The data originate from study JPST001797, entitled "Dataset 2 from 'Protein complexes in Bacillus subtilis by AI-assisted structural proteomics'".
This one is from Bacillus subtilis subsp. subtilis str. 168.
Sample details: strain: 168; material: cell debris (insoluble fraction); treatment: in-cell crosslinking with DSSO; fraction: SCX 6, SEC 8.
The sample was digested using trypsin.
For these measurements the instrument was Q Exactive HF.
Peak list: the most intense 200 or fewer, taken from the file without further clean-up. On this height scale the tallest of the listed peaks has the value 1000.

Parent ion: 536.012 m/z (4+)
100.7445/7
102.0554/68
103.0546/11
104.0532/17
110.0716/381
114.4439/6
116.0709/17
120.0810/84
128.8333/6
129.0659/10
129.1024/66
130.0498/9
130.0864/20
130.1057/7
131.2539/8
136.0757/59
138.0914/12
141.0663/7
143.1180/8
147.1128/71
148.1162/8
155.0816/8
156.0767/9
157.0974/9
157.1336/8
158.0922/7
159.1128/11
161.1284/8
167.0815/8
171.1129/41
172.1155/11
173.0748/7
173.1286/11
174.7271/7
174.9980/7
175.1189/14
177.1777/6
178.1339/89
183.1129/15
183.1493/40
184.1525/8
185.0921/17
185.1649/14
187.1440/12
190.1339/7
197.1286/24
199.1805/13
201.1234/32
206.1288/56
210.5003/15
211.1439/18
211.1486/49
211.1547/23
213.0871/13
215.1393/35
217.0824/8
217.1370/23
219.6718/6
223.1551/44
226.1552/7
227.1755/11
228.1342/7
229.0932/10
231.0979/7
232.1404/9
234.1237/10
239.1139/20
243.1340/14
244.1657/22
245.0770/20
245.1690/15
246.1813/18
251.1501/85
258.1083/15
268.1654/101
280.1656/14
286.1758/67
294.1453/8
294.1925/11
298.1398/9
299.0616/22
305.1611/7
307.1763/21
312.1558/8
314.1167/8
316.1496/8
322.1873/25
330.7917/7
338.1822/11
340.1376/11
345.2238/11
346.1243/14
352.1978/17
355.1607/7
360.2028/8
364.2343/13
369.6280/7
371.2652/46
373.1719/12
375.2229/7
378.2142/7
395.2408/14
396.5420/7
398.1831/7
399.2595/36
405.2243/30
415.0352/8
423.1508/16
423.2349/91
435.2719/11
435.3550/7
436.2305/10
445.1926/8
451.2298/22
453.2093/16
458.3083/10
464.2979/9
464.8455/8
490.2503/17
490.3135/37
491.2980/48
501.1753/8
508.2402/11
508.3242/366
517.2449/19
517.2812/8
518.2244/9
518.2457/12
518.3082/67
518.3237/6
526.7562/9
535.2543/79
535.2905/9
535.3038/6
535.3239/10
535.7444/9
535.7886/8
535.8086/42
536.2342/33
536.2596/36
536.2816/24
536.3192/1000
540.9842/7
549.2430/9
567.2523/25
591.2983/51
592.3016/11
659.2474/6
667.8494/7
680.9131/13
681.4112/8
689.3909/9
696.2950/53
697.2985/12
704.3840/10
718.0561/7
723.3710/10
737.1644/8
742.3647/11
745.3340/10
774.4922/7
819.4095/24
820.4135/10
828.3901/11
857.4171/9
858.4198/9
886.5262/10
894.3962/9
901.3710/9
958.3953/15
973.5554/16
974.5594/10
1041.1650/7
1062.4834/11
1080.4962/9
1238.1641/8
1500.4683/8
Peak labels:
- y1, 147.1128
- y2, 246.1813
- y3, 375.2229
- y4, 490.2503
- y5, 591.2983
- y6, 704.3840
- y7, 819.4095
- y13(2+), 723.3710
- b2, 239.1139
- b3, 338.1822
- b4, 453.2093
- b5, 567.2523
- b6, 696.2950
- b10, 1080.4962
- y1-H2O, 129.1024
- y1-NH3, 130.0864
- b5-H2O, 549.2430
- b6-NH3(2+), 340.1376
- b10-H2O, 1062.4834
- int. TVD-H2O, 298.1398
- int. TVD, 316.1496
- int. TDE, 346.1243
- int. SLED, 445.1926
- immonium E, 102.0554
- immonium H, 110.0716
- y1-H2O M+1, 130.1057
- y1 M+1, 148.1162
- y5 M+1, 592.3016
- b6 M+1, 697.2985
- y7 M+1, 820.4135
Suggested sequence: HTVDNEPLSSLEDLTDEVK (near certain)
Modified residues: none
Monoisotopic mass: 2140.0172 Da
Backbone bonds with an ion: 13 of 18
Source protein: Iron-sulfur cluster assembly protein SufD (sufD, O32165)
Location: 62-80
Organism: Bacillus subtilis
Measured neutral mass: 2140.019 Da